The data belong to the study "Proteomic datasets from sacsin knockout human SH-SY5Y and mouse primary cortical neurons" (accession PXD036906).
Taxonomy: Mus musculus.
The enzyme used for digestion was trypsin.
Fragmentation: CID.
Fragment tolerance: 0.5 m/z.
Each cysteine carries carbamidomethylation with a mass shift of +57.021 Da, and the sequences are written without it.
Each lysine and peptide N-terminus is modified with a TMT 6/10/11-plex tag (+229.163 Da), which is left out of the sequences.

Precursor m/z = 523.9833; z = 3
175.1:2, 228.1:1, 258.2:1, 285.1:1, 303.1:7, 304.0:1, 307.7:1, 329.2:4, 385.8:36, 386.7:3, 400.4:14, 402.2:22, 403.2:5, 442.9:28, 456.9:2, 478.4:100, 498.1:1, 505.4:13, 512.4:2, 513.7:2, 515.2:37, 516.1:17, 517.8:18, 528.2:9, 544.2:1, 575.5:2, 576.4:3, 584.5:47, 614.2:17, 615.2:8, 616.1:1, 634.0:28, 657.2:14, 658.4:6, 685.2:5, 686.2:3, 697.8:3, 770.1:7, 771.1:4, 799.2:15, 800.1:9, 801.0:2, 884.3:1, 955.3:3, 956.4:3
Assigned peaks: y(2)+ +QR (303.1); y(3)+ +V (402.2); y(4)+ +I (515.2); y(5)+ +V (614.2); y(6)+ +A (685.2); y(7)+ +N (799.2); y(7)++ (400.4); y(8)++ +L (456.9); b(4)+ (657.2); b(5)+ +L (770.1); b(5)++ (385.8); b(6)+ +N (884.3); b(6)++ (442.9); b(7)+ +A (955.3); b(7)++ (478.4); b(8)++ +V (528.2); b(9)++ +I (584.5); b(10)++ +V (634.0); b(11)++ +Q (697.8); prec-H2O+++ (517.8); y(3)+ M+1 (403.2); y(5)+ M+1 (615.2); b(4)+ M+1 (658.4); y(6)+ M+1 (686.2); b(5)+ M+1 (771.1); y(7)+ M+1 (800.1)
Plausible peptides:
1. EANLLNAVIVQR as its M+1 isotope (confidence 0.90)
2. LIVMLRDPVER (confidence 0.05)
The evidence is split between these peptides.
Chemical formula: C66[13C]4H122N19[15N]O20
Share of listed intensity explained: 88%
Neutral mass: 1568.928 Da (M+1 peak)
Residues the ladder does not order: E1-L4